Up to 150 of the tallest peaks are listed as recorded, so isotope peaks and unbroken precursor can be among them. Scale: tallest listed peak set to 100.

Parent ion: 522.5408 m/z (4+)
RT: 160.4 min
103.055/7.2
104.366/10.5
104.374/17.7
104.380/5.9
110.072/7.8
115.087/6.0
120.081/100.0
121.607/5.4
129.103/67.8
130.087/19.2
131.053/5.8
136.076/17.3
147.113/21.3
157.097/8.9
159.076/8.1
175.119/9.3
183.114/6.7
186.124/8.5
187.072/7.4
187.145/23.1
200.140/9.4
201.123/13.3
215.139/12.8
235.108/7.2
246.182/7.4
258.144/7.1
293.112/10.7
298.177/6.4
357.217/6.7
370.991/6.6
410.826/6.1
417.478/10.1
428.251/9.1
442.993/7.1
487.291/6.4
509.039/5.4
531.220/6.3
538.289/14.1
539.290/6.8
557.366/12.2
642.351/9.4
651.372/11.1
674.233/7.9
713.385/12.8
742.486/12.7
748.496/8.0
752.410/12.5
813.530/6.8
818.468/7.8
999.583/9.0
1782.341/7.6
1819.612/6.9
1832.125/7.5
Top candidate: FDIEKDALGVDAAGKPVTLK (prob. 90%)
Molecular formula: C94H155N23O30
Error: +1.5 ppm
Share of listed intensity explained: 41%
Backbone bonds with an ion: 5 of 19
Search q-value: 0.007
Protein's organism: Bordetella bronchiseptica
Observed mass: 2086.134 Da
Peaks accounted for: 147.11: y1; 557.37: y5; 742.49: y7; 813.53: y8; 999.58: y10; 129.10: y1-H2O; 130.09: y1-NH3; 235.11: a2; 298.18: PVT internal; 428.25: KDAL internal; 120.08: immonium F
Probably mixed in: GDLKEVAVTIYEVK (3+), giving 246.18: y2; 538.29: y4; 642.35: b6; 651.37: y5; 713.39: b7

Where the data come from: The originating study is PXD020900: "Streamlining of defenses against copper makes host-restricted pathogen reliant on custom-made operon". Material from Bordetella bronchiseptica was analysed. Conditions of this sample: material: cells; medium: Stainer-Scholte medium. Digestion was done with trypsin. Spectra from Q Exactive.